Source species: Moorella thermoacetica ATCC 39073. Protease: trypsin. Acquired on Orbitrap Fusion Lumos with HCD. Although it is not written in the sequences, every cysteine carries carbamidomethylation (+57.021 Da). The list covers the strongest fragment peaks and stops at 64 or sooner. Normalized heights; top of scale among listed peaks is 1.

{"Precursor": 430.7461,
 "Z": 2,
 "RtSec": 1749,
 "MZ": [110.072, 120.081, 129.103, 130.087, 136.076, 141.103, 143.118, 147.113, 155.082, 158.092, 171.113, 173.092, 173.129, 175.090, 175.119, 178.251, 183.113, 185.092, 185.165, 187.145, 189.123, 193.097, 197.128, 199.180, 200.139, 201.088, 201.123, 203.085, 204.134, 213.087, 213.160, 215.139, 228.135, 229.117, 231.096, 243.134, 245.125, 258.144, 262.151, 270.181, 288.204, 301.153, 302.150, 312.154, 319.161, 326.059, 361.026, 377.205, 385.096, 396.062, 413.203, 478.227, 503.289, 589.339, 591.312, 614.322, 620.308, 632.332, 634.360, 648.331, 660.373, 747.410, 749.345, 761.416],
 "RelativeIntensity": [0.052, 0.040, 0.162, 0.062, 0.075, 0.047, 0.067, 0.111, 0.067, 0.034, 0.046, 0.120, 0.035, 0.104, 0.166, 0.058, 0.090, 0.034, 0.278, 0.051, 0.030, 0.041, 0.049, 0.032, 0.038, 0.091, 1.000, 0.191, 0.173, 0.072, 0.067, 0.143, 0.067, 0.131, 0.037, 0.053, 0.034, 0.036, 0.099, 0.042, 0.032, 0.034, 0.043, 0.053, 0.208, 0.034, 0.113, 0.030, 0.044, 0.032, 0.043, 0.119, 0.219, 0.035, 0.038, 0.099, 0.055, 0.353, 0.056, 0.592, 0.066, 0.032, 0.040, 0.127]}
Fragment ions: 175.119 y1 +R, 262.151 y2 +S, 478.227 y4 +SE, 591.312 y5 +I, 648.331 y6 +G, 761.416 y7 +L, 213.160 b2 +VL, 270.181 b3 +G, 158.092 y1-NH3, 245.125 y2-NH3, 185.165 a2, 258.144 internal GIS
Possible identities: {"VLGISESR": "near certain"}
Modifications: none; Molecular formula: C36H65N11O13; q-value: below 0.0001; Neutral mass: 859.478 Da